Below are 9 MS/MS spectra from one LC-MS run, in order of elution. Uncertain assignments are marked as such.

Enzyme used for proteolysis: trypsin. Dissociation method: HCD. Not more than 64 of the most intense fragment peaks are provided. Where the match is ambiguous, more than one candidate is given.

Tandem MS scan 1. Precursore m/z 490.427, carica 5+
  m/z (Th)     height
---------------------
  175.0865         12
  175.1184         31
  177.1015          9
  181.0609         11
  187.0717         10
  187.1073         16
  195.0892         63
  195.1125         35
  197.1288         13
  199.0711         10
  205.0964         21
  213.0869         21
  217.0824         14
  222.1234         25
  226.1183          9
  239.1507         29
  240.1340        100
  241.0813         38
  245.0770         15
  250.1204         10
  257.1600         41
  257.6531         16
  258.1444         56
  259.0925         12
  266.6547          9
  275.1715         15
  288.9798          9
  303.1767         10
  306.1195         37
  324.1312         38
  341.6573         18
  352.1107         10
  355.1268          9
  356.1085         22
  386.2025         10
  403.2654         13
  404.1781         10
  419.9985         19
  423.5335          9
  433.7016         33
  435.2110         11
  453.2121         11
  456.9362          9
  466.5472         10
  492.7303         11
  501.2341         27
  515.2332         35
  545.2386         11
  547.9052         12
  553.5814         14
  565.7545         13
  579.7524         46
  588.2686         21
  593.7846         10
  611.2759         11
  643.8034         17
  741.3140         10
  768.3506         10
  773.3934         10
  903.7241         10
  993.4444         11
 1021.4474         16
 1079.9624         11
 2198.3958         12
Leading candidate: HGEW[+15.9949]RPSYEKQEDEEEKQK
Assignment confidence: fair
Could also be: none
Fragment annotation: 275.1715: y2; 403.2654: y3; 266.6547: y4^2; 453.2121: y7^2; 195.0892: b2; 324.1312: b3; 341.6573: b5^2; 433.7016: b7^2; 515.2332: b8^2; 579.7524: b9^2; 643.8034: b10^2; 553.5814: b13^3; 257.1600: y2-18; 258.1444: y2-17; 257.6531: y4-18^2; 306.1195: b3-18; 386.2025: int. EKQ; 501.2341: int. KQED

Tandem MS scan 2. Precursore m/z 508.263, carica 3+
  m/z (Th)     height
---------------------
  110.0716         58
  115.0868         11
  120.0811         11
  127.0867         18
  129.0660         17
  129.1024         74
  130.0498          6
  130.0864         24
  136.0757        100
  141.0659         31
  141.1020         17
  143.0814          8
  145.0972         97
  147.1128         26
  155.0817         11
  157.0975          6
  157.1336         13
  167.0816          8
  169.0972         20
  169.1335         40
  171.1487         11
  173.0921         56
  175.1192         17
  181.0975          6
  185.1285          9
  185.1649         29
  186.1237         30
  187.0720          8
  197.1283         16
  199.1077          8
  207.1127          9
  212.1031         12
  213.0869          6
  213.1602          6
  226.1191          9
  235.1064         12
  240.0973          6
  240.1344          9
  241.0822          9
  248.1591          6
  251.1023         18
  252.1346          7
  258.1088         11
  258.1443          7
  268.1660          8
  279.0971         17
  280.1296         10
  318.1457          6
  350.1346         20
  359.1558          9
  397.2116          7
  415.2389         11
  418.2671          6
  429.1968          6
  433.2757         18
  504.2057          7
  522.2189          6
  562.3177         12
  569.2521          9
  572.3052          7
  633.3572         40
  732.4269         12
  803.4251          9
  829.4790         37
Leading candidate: TAADYATPVAEK[+57.0215]TK
Assignment confidence: fair
Could also be: none
Fragment annotation: 147.1128: y1; 248.1591: y2; 433.2757: y3; 562.3177: y4; 633.3572: y5; 732.4269: y6; 829.4790: y7; 415.2389: y7^2; 173.0921: b2; 359.1558: b4; 522.2189: b5; 129.1024: y1-18; 130.0864: y1-17; 155.0817: b2-18; 226.1191: b3-18; 504.2057: b5-18; 145.0972: a2; 115.0868: int. AA-28; 143.0814: int. AA; 169.1335: int. PV-28; 181.0975: int. TP-18; 187.0720: int. AD; 197.1283: int. PV; 199.1077: int. TP; 207.1127: int. YA-28; 235.1064: int. YA; 251.1023: int. DY-28; 258.1088: int. AAD; 268.1660: int. PVA; 279.0971: int. DY; 350.1346: int. ADY; 136.0757: Y immonium

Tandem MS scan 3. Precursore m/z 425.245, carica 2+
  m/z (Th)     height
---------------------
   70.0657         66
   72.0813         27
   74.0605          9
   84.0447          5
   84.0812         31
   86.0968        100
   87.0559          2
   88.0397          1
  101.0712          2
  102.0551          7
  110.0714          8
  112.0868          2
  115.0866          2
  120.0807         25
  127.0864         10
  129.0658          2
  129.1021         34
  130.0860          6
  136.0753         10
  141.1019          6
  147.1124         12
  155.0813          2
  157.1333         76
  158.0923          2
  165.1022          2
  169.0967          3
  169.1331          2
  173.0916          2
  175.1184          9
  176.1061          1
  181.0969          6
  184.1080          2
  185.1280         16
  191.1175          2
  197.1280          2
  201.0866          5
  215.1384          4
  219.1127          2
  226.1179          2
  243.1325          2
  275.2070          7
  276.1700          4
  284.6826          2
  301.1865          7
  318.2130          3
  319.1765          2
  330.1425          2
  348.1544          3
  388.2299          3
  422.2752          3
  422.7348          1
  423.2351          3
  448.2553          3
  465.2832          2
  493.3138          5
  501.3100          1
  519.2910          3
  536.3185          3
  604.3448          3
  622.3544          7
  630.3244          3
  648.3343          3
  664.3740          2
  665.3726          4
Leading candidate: ALEAFK[+43.0058]K
Assignment confidence: fair
Could also be: AIEAFK[+43.0058]K [speculative]
Leucine and isoleucine cannot be told apart here.
Fragment annotation for the first candidate: 147.1124: y1; 318.2130: y2; 465.2832: y3; 536.3185: y4; 185.1280: b2; 129.1021: y1-18; 130.0860: y1-17; 301.1865: y2-17; 448.2553: y3-17; 519.2910: y4-17; 648.3343: y5-17; 157.1333: a2; 173.0916: int. EA-28; 191.1175: int. AF-28; 201.0866: int. EA; 215.1384: int. LE-28; 219.1127: int. AF; 243.1325: int. LE; 319.1765: int. FK[+43.0058]; 330.1425: int. EAF-18; 348.1544: int. EAF; 84.0447: E-18 immonium; 84.0812: K-17 immonium; 86.0968: L/I immonium; 102.0551: E immonium; 120.0807: F immonium

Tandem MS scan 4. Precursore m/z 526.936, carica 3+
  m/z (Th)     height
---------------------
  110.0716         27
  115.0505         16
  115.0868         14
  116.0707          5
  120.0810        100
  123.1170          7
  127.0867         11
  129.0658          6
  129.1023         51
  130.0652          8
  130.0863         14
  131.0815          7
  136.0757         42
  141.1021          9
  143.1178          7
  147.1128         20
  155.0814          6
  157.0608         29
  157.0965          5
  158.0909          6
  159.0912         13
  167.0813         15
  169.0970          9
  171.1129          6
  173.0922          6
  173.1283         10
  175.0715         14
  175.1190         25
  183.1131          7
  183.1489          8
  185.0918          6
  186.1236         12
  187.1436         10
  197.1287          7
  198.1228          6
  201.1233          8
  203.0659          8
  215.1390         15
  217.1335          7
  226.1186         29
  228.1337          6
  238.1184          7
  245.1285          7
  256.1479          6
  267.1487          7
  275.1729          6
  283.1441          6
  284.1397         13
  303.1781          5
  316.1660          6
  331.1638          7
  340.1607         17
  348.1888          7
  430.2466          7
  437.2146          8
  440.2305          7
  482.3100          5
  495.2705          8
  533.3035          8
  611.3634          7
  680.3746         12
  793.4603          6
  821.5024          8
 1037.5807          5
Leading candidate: SDPQNPFIFK[+57.0215]SNK
Assignment confidence: fair
Could also be: none
Fragment annotation: 147.1128: y1; 131.0815: y2^2; 348.1888: y3; 533.3035: y4; 680.3746: y5; 793.4603: y6; 1037.5807: y8; 203.0659: b2; 129.1023: y1-18; 130.0863: y1-17; 331.1638: y3-17; 175.0715: a2; 340.1607: int. PQN; 437.2146: int. PQNP; 120.0810: F immonium

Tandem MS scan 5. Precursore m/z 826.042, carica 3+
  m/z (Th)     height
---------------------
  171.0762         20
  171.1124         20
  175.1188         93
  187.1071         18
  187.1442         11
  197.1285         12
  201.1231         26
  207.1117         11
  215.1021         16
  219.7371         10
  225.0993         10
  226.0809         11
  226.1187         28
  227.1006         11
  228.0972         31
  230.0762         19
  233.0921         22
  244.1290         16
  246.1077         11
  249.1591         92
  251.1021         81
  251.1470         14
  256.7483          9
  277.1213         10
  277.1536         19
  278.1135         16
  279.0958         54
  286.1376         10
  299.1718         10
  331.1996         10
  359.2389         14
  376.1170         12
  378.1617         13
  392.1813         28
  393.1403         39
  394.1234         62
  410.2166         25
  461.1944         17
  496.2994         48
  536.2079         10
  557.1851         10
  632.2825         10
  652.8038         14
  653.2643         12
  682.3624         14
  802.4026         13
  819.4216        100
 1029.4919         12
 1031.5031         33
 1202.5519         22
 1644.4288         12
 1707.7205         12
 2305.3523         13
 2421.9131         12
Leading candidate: IYDYDVYNDLGNPDHGEHLAR
Assignment confidence: good
Could also be: none
Cleavages seen: 9 of 20 | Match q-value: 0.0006 | Residues the ladder does not order: I1-Y2, Y4-L10, G11-N12, P13-D14, G16-E17, L19-A20
Fragment annotation: 175.1188: y1; 359.2389: y3; 496.2994: y4; 682.3624: y6; 819.4216: y7; 410.2166: y7^2; 1031.5031: y9; 1202.5519: y11; 277.1536: b2; 392.1813: b3; 802.4026: y7-17; 249.1591: a2; 286.1376: int. DLG; 393.1403: int. YND; 394.1234: int. DYD; 536.2079: int. PDHGE; 557.1851: int. YDYD

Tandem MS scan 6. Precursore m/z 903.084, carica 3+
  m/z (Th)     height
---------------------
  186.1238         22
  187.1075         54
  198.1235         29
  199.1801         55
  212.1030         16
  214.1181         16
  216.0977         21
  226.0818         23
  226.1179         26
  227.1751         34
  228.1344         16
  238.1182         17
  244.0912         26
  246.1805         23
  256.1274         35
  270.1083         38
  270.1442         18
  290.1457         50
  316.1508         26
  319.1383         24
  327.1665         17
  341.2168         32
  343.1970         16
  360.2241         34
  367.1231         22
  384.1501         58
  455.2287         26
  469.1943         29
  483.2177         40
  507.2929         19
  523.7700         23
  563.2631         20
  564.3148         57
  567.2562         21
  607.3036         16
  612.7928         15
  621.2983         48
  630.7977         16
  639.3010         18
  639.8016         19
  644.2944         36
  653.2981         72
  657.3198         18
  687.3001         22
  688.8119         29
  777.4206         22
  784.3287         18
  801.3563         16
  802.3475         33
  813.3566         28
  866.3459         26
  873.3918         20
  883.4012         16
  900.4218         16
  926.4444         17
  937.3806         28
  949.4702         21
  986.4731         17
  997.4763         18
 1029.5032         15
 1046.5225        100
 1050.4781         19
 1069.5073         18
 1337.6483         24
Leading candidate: unknown

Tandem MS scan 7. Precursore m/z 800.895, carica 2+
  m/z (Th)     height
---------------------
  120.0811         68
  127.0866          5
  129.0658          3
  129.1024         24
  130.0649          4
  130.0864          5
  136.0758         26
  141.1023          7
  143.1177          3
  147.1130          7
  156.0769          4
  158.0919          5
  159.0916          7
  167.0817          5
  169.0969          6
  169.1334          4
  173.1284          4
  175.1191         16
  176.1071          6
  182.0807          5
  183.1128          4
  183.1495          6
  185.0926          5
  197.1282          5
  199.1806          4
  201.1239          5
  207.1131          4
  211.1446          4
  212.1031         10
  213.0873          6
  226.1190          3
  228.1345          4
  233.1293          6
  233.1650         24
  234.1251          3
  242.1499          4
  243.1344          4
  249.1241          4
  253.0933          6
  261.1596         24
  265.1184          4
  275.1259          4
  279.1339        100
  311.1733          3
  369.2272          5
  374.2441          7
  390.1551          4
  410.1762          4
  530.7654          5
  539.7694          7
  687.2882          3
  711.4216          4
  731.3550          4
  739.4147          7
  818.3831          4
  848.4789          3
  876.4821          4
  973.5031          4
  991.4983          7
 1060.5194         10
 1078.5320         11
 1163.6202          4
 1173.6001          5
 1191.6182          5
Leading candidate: LFLLDHHDSIMPY
Assignment confidence: good
Could also be: none
Cleavages seen: 8 of 12 | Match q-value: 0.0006 | Residues the ladder does not order: L1-F2, L4-H6, H7-D8
Fragment annotation: 182.0807: y1; 279.1339: y2; 410.1762: y3; 261.1596: b2; 374.2441: b3; 739.4147: b6; 991.4983: b8; 1078.5320: b9; 539.7694: b9^2; 1191.6182: b10; 1060.5194: b9-18; 530.7654: b9-18^2; 1173.6001: b10-18; 233.1650: a2; 711.4216: a6; 1163.6202: a10; 173.1284: int. SI-28; 183.1128: int. SI-18; 201.1239: int. SI; 253.0933: int. DH; 275.1259: int. HH; 390.1551: int. DHH; 120.0811: F immonium; 136.0758: Y immonium

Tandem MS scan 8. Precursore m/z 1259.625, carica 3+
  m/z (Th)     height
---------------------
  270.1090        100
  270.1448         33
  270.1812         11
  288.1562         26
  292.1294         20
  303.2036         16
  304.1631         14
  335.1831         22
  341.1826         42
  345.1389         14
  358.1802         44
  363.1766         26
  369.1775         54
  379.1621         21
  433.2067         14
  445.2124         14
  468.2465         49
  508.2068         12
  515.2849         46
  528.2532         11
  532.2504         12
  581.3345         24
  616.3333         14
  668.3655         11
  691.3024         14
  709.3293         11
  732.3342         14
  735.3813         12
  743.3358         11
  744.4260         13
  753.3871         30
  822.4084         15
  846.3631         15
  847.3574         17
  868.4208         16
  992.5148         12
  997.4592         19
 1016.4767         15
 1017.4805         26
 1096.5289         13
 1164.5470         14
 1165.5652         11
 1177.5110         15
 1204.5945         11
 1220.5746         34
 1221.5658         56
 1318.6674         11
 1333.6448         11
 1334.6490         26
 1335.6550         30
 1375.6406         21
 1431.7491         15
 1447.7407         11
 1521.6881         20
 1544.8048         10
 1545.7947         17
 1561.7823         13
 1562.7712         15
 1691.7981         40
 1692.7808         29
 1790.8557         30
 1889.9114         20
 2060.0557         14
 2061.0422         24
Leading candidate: TVSYQESPIM[+15.9949]STYLVAVVVGLFDYVEDHTPDGVK as its M+2 isotope
Assignment confidence: good
Could also be: none
Cleavages seen: 13 of 33 | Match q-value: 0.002 | Residues the ladder does not order: T1-S3, Y4-V15, A16-V17, G20-L21, F22-Y24, P30-D31, G32-K34
Fragment annotation: 303.2036: y3; 515.2849: y5; 616.3333: y6; 753.3871: y7; 868.4208: y8; 997.4592: y9; 1096.5289: y10; 1521.6881: y13; 1691.7981: y15; 1790.8557: y16; 1889.9114: y17; 2060.0557: y19; 288.1562: b3; 735.3813: y7-18; 270.1448: b3-18; 433.2067: b4-18; 691.3024: b6-17; 1221.5658: b11-18; 270.1090: int. PDG; 270.1812: int. VAV; 345.1389: int. QES; 358.1802: int. PIM[+15.9949]; 369.1775: int. PDGV; 379.1621: int. SYQ; 445.2124: int. SPIM[+15.9949]; 508.2068: int. SYQE; 709.3293: int. PIM[+15.9949]STY; 2061.0422: y19+i

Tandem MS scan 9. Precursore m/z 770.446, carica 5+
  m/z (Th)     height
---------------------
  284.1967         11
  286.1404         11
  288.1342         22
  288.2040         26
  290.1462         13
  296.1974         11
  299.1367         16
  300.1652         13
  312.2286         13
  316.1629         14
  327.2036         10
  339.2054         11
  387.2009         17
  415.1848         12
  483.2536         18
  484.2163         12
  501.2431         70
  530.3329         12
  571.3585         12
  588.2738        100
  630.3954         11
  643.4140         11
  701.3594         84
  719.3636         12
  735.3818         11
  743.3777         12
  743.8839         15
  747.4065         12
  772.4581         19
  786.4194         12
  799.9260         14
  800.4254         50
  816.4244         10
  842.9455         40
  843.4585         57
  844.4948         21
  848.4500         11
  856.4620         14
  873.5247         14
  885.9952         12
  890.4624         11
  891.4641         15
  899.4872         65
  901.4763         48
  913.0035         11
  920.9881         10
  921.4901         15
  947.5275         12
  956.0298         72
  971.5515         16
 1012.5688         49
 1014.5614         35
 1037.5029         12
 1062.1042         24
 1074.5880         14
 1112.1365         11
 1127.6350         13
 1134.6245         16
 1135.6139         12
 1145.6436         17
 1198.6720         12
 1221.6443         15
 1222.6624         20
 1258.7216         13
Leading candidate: no confident match